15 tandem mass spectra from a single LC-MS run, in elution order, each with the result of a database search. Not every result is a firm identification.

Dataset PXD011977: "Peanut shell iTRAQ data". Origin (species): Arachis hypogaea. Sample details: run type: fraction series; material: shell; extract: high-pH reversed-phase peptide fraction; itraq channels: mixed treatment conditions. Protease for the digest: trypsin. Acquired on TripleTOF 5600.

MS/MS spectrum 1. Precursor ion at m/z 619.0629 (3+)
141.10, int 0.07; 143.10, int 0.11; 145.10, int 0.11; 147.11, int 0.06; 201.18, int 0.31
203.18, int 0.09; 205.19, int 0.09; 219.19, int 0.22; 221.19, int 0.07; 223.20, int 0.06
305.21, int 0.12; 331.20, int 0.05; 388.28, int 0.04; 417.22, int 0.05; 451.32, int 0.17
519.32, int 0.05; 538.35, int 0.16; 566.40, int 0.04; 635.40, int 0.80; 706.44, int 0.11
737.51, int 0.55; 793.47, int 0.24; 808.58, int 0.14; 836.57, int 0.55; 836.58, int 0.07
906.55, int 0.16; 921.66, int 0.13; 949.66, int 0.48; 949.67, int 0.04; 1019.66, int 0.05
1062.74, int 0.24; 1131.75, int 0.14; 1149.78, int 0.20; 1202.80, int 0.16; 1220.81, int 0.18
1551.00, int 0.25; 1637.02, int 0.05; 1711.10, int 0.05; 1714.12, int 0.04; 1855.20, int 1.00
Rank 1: [+304.2054]-K[+304.2054]VIISAPSK[+304.2054], high
Chemical formula: C64[13C]21H151N20[15N]3O21
Bond coverage: 8 of 8
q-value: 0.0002
Residues whose order the peaks leave open: none
What each peak is:
451.32	y(1)
538.35	y(2)
635.40	y(3)
706.44	y(4)
737.51	b(1)
793.47	y(5)
808.58	a(2)
836.58	b(2)
906.55	y(6)
921.66	a(3)
949.67	b(3)
1062.74	b(4)
1149.78	b(5)
1202.80	b(6)-H2O
1220.81	b(6)
1855.20	precursor

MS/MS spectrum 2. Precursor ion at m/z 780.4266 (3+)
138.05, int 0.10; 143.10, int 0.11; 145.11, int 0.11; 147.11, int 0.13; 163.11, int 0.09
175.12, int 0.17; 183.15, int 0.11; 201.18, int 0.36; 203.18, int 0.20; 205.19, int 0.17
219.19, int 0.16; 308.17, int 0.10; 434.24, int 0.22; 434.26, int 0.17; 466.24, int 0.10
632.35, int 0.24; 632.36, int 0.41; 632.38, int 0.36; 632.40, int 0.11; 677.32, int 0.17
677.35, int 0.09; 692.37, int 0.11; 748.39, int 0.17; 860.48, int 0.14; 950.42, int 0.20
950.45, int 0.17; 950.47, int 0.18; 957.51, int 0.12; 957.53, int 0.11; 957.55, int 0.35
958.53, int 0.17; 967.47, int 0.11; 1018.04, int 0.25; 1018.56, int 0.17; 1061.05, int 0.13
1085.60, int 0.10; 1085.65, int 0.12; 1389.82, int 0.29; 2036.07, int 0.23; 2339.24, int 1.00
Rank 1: [+304.2054]-EGGEASDK[+304.2054]PIDSAVLSR, fairly high
Chemical formula: C85[13C]14H167N27[15N]2O35
Bond coverage: 7 of 16
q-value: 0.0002
Protein match: non-specific serine/threonine protein kinase (Ahy_A04g021220, A0A445DJR0)
Protein positions: 347-363
Residues whose order the peaks leave open: G2-E4, A5-D7, I10-D11, S12-S16
What each peak is:
175.12	y(1)
308.17	y(6)-NH3 2+
434.26	b(1)
632.36	y(6)
677.35	b(4)
860.48	y(8)
950.45	b(7)
957.53	y(9)
1389.82	y(10)

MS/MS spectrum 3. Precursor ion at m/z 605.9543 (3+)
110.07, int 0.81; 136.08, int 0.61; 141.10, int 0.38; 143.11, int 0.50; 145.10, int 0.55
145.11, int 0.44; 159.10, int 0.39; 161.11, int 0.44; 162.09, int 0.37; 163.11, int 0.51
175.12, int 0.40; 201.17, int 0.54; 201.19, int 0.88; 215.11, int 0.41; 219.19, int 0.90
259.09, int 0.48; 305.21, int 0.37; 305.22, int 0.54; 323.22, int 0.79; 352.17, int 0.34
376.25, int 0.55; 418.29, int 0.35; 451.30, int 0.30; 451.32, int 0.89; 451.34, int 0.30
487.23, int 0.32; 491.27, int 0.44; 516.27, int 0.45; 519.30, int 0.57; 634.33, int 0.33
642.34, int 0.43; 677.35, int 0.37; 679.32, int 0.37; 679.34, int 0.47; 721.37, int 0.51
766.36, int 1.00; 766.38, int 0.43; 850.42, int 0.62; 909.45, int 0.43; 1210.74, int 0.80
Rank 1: [+304.2054]-ADTEESISYGHFR, high
Chemical formula: C72[13C]7H118N21[15N]O27
Bond coverage: 8 of 12
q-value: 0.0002
Residues whose order the peaks leave open: T3-E4, S6-I7, G10-F12
What each peak is:
110.07	immonium H
136.08	immonium Y
175.12	y(1)
305.22	cleaved tag
376.25	b(1)
491.27	b(2)
516.27	y(4)
679.34	y(5)
721.37	b(4)
766.36	y(6)
850.42	b(5)

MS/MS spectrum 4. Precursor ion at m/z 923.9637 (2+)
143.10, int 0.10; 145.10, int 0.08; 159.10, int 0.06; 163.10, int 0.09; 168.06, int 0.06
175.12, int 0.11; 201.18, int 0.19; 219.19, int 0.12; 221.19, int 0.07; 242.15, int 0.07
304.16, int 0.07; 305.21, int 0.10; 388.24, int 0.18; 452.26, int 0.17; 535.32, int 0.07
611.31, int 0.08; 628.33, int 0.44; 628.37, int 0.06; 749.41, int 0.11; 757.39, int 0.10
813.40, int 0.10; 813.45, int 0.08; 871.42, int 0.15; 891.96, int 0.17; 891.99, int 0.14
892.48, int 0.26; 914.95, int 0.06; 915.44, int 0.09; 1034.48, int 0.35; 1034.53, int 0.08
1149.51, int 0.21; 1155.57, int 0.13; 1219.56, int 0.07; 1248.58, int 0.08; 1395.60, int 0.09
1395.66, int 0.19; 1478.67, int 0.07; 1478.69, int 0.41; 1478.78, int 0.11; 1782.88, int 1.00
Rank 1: [+304.2054]-M[+15.9949]FVDYNEPQVER, high
Chemical formula: C74[13C]7H123N20[15N]O26S
Bond coverage: 9 of 11
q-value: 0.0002
Protein match: Aconitate hydratase (Ahy_Scaffold1g107159, A0A444WUR2)
Protein positions: 348-359
Residues whose order the peaks leave open: P8-V10
What each peak is:
175.12	y(1)
304.16	y(2)
305.21	cleaved tag
611.31	y(5)-NH3
749.41	b(4)-CH4SO
757.39	y(6)
813.40	b(4)
871.42	y(7)
914.95	precursor-H2O 2+
915.44	precursor-NH3 2+
1034.48	y(8)
1149.51	y(9)
1219.56	b(7)
1248.58	y(10)
1395.66	y(11)

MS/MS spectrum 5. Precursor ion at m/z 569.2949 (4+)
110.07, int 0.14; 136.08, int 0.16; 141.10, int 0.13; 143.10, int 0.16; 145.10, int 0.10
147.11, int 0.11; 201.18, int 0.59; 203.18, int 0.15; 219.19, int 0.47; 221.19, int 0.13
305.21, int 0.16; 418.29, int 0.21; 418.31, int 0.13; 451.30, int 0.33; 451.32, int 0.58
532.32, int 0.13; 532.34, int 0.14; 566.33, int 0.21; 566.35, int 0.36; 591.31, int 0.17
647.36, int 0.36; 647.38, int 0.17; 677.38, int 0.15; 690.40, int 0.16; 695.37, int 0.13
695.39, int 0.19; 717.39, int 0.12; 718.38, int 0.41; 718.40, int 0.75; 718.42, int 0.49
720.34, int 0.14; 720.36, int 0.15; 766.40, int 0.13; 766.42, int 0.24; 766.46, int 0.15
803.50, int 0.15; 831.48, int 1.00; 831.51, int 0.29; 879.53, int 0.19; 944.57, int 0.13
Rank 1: [+304.2054]-DGNEIIFQESPSTTK[+304.2054], low
What each peak is:
451.32	y(1)
591.31	b(3)
720.34	b(4)

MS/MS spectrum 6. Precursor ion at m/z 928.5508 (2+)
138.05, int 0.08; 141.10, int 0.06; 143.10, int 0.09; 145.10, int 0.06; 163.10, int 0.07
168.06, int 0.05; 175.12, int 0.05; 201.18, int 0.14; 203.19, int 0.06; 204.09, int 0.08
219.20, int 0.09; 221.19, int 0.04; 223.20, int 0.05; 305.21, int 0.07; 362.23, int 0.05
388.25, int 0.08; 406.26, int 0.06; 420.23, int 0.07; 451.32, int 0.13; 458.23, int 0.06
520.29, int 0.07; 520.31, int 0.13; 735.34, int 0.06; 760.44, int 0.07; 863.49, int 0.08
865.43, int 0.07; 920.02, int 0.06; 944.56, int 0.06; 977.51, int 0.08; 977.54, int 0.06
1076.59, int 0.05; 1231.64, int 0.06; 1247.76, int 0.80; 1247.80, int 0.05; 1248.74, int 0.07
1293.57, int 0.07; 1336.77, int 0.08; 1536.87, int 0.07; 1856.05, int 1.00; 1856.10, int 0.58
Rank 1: [+304.2054]-TNPFVNVSLEK[+304.2054], fairly high
Chemical formula: C70[13C]14H138N20[15N]2O24
Bond coverage: 6 of 10
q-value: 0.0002
Residues whose order the peaks leave open: P3-V5, S8-E10
What each peak is:
305.21	cleaved tag
406.26	b(1)
451.32	y(1)
520.31	b(2)
863.49	b(5)
920.02	precursor-NH3 2+
977.54	b(6)
1076.59	b(7)
1336.77	y(9)

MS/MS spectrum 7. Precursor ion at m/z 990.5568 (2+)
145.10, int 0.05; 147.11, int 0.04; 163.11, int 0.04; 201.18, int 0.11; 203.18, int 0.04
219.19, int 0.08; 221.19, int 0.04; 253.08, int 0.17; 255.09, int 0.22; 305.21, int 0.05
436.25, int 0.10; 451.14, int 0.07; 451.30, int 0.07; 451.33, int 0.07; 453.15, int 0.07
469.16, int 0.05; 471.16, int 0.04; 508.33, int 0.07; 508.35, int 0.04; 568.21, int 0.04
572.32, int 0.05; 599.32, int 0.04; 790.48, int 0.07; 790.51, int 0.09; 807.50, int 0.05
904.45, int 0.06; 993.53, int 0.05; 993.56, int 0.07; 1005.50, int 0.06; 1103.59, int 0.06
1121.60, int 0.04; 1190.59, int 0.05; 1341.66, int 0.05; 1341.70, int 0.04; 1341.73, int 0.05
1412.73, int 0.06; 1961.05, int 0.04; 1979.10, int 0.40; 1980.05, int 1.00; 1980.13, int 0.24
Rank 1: [+304.2054]-MYSAFTGQPLEK[+304.2054], fairly high
Chemical formula: C76[13C]14H142N20[15N]2O25S
Bond coverage: 5 of 11
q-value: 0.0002
Residues whose order the peaks leave open: S3-F5, G7-Q8, P9-K12
What each peak is:
436.25	b(1)
599.32	b(2)
904.45	b(5)
1005.50	b(6)
1190.59	b(8)

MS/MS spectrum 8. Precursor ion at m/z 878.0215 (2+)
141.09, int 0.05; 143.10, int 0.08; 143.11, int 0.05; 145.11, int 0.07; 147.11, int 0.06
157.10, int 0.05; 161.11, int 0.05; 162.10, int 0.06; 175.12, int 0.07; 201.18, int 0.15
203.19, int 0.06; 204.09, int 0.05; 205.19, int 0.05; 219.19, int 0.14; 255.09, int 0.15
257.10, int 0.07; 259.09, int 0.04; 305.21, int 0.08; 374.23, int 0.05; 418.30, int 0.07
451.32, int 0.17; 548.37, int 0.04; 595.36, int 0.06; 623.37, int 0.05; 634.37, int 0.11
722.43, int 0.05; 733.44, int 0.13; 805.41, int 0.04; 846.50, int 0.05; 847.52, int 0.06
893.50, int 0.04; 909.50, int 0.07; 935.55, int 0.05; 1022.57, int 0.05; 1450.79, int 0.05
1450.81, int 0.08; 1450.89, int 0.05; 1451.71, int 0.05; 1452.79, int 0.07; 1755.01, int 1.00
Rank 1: [+304.2054]-SLEVIWQGSK[+304.2054], fairly high
Chemical formula: C66[13C]14H131N19[15N]2O22
Bond coverage: 5 of 9
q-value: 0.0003
Residues whose order the peaks leave open: S1-E3, W6-Q7, G8-S9
What each peak is:
305.21	cleaved tag
451.32	y(1)
595.36	y(3)
634.37	b(3)
733.44	b(4)
909.50	y(5)
1755.01	precursor

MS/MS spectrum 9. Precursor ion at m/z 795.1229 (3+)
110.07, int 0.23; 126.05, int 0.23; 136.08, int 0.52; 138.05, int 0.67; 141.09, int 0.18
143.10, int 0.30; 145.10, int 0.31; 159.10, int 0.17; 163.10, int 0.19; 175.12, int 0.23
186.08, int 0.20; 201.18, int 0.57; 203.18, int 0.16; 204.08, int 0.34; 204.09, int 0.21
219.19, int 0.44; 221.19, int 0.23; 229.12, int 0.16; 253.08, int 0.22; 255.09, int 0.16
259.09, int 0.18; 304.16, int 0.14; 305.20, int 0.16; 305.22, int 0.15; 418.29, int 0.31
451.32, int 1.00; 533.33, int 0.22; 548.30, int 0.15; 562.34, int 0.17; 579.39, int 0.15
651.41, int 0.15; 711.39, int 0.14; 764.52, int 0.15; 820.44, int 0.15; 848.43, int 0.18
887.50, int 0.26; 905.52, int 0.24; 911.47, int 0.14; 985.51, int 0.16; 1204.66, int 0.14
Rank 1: [+304.2054]-LSLGETIADSGPSSLSLK[+304.2054], fairly high
Chemical formula: C90[13C]14H179N25[15N]2O35
Bond coverage: 5 of 17
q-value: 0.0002
Residues whose order the peaks leave open: S2-T6, I7-D9, S10-S14, L15-L17
What each peak is:
418.29	b(1)
451.32	y(1)
764.52	y(4)
887.50	b(6)-H2O
905.52	b(6)
1204.66	b(9)

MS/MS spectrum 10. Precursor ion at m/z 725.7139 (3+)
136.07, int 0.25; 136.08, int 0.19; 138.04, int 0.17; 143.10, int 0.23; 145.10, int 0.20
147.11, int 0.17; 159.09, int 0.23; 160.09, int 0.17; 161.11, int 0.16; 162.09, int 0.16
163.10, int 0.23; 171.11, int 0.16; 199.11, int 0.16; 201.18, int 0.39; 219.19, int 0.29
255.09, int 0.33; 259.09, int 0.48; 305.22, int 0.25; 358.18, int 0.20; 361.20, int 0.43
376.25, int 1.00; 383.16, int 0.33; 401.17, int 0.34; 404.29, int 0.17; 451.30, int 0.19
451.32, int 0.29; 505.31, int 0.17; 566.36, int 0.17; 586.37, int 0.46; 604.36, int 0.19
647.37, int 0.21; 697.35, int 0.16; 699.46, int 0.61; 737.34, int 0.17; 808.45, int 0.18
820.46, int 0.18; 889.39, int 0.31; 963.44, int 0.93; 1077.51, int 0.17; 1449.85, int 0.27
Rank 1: [+304.2054]-APILPTSDLPENFDWR, fairly high
Chemical formula: C93[13C]7H151N24[15N]O29
Bond coverage: 5 of 15
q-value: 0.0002
Protein match: Cysteine proteinase (Ahy_B06g079858, A0A444YGD5)
Protein positions: 119-134
Residues whose order the peaks leave open: P2-L4, P5-L9, P10-E11, N12-D14, W15-R16
What each peak is:
159.09	immonium W
361.20	y(2)
376.25	b(1)
699.46	b(4)
737.34	y(5)
963.44	y(7)

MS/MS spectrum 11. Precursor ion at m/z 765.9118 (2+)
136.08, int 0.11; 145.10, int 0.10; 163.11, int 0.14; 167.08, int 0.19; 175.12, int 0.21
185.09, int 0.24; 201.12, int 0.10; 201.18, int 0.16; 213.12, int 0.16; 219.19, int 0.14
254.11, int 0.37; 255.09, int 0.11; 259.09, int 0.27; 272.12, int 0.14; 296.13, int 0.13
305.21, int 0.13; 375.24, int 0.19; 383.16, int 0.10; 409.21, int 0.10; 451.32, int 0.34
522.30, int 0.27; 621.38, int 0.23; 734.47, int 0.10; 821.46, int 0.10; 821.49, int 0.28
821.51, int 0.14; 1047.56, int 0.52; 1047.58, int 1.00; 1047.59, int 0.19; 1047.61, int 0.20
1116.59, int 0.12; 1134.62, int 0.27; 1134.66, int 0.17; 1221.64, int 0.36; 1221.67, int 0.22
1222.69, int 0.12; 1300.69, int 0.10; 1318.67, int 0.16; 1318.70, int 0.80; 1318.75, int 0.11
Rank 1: [+42.0106]-AVPSSPESLVFTVR, high
Chemical formula: C69H111N17O22
Bond coverage: 10 of 13
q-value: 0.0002
Protein match: Benzyl alcohol O-benzoyltransferase (Ahy_B08g089998, A0A444XZD6)
Protein positions: 2-15
Residues whose order the peaks leave open: A1-V2, P6-E7, T12-V13
What each peak is:
175.12	y(1)
213.12	b(2)
254.11	internal-PSS-H2O
272.12	internal-PSS
375.24	y(3)
522.30	y(4)
621.38	y(5)
734.47	y(6)
821.49	y(7)
1047.58	y(9)
1116.59	y(10)-H2O
1134.62	y(10)
1221.64	y(11)
1300.69	y(12)-H2O
1318.70	y(12)

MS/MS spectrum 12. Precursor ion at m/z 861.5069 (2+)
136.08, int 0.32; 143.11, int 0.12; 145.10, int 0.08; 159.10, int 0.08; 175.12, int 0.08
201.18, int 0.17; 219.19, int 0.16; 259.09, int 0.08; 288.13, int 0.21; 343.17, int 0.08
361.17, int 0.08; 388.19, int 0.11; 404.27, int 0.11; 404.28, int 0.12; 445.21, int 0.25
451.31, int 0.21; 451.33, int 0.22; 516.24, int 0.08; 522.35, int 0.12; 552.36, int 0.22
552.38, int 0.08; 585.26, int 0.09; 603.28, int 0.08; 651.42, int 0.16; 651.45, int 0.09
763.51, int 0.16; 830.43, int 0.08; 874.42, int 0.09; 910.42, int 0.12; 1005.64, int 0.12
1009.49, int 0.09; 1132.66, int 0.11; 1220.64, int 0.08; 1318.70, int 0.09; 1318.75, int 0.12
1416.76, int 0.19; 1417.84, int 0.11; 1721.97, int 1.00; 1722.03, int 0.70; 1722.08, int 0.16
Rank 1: [+304.2054]-VVSFEEQVLVIR, medium
What each peak is:
175.12	y(1)
404.28	b(1)
1132.66	y(9)
1318.70	b(9)-NH3
1318.75	y(11)

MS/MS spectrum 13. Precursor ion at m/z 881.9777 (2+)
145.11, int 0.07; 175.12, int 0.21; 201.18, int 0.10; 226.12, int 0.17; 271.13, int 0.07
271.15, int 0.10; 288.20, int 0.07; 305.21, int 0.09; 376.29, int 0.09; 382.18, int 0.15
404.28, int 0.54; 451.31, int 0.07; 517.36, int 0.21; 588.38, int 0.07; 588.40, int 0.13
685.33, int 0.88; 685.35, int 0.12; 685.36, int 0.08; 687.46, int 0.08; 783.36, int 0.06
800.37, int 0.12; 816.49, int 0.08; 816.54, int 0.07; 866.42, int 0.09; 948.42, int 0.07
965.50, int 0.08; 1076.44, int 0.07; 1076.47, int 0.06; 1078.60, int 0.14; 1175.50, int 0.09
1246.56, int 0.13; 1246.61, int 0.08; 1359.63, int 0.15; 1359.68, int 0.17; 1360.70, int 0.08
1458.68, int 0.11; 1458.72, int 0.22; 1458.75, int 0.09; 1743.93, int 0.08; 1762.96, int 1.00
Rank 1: [+304.2054]-VIAVEFDTFFDR, high
Chemical formula: C76[13C]7H123N18[15N]O23
Bond coverage: 8 of 11
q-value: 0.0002
Protein match: Legume lectin domain-containing protein (Ahy_A09g041451, A0A445BCT0)
Protein positions: 146-157
Residues whose order the peaks leave open: T8-D11
What each peak is:
175.12	y(1)
376.29	a(1)
404.28	b(1)
517.36	b(2)
588.40	b(3)
685.33	y(5)
687.46	b(4)
800.37	y(6)
816.49	b(5)
1076.47	y(8)
1078.60	b(7)
1246.56	y(10)
1359.68	y(11)

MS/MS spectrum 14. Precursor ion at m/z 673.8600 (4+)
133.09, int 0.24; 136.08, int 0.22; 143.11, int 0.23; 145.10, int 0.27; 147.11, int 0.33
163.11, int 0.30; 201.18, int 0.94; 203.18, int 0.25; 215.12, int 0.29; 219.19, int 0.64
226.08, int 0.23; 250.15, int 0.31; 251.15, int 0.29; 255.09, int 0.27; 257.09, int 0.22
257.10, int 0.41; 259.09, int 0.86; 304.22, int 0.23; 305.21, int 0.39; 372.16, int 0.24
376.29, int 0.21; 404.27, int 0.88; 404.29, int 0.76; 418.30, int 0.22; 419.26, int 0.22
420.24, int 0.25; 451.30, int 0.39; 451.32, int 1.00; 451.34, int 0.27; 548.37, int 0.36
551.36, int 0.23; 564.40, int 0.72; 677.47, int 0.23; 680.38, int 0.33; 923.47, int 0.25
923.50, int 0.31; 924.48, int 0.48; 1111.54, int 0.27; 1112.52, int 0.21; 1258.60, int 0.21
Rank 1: [+304.2054]-VFEQDMGFLSSQNEVLLK[+304.2054], fairly high
Chemical formula: C107[13C]14H194N28[15N]2O36S
Bond coverage: 8 of 17
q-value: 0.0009
Residues whose order the peaks leave open: F2-E3, Q4-D5, M6-G7, L9-V15
What each peak is:
305.21	cleaved tag
376.29	a(1)
404.27	b(1)
451.32	y(1)
564.40	y(2)
677.47	y(3)
680.38	b(3)
923.47	b(5)
1111.54	b(7)
1258.60	b(8)

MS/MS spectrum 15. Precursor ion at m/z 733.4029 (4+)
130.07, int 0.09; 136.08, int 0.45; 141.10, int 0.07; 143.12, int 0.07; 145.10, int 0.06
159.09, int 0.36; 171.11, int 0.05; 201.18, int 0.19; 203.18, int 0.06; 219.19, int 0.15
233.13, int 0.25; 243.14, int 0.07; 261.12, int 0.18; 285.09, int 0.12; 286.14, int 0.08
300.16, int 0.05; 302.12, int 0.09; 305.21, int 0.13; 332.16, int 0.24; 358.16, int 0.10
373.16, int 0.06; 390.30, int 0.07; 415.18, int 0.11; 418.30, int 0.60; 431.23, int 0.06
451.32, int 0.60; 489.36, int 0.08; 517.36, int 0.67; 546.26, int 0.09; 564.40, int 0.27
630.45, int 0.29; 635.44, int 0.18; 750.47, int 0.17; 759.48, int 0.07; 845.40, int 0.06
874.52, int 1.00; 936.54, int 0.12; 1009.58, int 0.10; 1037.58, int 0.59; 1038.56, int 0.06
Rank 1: [+304.2054]-LVIEDYPYAVDGLEIWDAIK[+304.2054], high
Chemical formula: C124[13C]14H212N28[15N]2O39
Bond coverage: 10 of 19
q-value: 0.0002
Residues whose order the peaks leave open: E4-D5, P7-I15
What each peak is:
136.08	immonium Y
159.09	immonium W
233.13	internal-YP-CO
243.14	internal-IE
261.12	internal-YP
286.14	internal-AVD
305.21	cleaved tag
332.16	internal-PYA
390.30	a(1)
415.18	internal-DGLE
418.30	b(1)
431.23	internal-PYAV
451.32	y(1)
489.36	a(2)
517.36	b(2)
546.26	internal-PYAVD
564.40	y(2)
630.45	b(3)
635.44	y(3)
750.47	y(4)
874.52	b(5)
936.54	y(5)
1009.58	a(6)
1037.58	b(6)